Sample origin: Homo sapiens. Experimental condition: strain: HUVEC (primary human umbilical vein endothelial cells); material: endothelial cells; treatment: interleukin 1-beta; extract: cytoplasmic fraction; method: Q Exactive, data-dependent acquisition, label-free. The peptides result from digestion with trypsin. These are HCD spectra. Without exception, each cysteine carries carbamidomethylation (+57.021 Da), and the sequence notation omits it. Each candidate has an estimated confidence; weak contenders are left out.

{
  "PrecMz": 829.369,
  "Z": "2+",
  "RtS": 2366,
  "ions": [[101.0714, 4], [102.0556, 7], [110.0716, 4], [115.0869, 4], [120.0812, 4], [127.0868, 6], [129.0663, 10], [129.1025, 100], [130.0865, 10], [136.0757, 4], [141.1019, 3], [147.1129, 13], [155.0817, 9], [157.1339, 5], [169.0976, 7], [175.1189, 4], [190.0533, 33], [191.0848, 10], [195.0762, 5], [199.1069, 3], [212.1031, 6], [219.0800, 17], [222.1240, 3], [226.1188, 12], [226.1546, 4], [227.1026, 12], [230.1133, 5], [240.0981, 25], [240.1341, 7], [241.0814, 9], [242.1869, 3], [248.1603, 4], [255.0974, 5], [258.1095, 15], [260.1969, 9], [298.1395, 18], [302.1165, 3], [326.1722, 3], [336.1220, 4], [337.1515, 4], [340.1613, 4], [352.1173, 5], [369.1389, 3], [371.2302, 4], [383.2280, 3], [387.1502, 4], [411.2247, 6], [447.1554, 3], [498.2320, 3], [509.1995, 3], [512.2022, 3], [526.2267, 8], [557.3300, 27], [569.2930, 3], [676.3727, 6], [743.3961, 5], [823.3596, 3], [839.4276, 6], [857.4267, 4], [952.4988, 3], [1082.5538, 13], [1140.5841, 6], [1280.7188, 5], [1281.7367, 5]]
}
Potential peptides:
#1 (ac)-M(ox)EQEPQNGEPAEIK (near certain)
Chemical formula: C68H108N18O28S
Monoisotopic mass: 1656.7301 Da
Intensity explained: 53%
Bonds covered: 7 of 13
From protein: Spartin (SPART, Q8N0X7)
Residues: 1-14
Organism: Homo sapiens
Neutral mass: 1656.723 Da
Peak annotations: 147.1129 y1 +K | 260.1969 y2 +I | 557.3300 y5 +PAE | 743.3961 y7 +GE | 1082.5538 y10 +PQN | 190.0533 b1 +(ac)-M(ox) | 447.1554 b3 +EQ | 129.1025 y1-H2O | 130.0865 y1-NH3 | 242.1869 y2-H2O | 371.2302 y3-H2O | 839.4276 y8-H2O | 255.0974 b2-CH4SO | 512.2022 b4-CH4SO | 298.1395 EPA internal | 340.1613 PQN internal | 369.1389 EQE-H2O internal | 387.1502 EQE internal | 411.2247 PAEI internal | 526.2267 PQNGE internal | 101.0714 imm. Q | 102.0556 imm. E